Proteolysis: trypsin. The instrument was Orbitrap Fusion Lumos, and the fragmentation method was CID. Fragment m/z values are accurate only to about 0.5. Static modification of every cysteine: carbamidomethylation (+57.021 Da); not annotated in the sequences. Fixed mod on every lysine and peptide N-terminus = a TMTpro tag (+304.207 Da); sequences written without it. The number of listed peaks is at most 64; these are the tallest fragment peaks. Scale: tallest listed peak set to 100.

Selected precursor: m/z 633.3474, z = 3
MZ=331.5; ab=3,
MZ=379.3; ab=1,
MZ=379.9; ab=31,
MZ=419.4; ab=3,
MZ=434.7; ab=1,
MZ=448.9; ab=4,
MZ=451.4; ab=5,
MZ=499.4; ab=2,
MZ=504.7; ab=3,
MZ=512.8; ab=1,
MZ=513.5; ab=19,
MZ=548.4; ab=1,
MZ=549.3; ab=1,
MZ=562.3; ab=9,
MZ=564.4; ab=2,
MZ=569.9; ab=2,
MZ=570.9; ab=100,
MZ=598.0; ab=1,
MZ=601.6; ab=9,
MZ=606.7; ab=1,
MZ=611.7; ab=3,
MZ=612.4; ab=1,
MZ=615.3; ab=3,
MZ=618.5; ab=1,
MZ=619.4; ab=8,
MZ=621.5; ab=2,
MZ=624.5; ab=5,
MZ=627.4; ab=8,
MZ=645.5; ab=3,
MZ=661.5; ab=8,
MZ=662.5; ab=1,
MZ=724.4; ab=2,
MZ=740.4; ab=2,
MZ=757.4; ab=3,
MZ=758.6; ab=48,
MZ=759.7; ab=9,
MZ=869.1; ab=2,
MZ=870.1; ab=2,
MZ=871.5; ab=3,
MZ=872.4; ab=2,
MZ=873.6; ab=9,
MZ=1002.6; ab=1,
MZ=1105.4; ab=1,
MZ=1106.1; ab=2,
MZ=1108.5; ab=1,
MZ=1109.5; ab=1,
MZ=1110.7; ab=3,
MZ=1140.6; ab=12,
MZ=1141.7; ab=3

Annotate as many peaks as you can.
451.4: y1 +K
661.5: y3 +PL
331.5: y3++
758.6: y4 +P
379.9: y4++
873.6: y5 +D
740.4: y10++
419.4: b1 +N
645.5: b3 +PE
448.9: b5++ +NH
513.5: b6++ +E
1140.6: b7 +D
619.4: b8++ +P
724.4: b10++ +PL
662.5: y3 isotope
759.7: y4 isotope
1141.7: b7 isotope

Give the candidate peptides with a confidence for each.
  NPENHEDPPLK - almost certain

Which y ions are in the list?
y1, y3, y4, y5 and y10.

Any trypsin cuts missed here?
None were missed.

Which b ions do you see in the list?
b1, b3, b5, b6, b7, b8 and b10.

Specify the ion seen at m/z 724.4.
m/z 724.4 is b10++: the first 10 residues (NPENHEDPPL), charge 2+.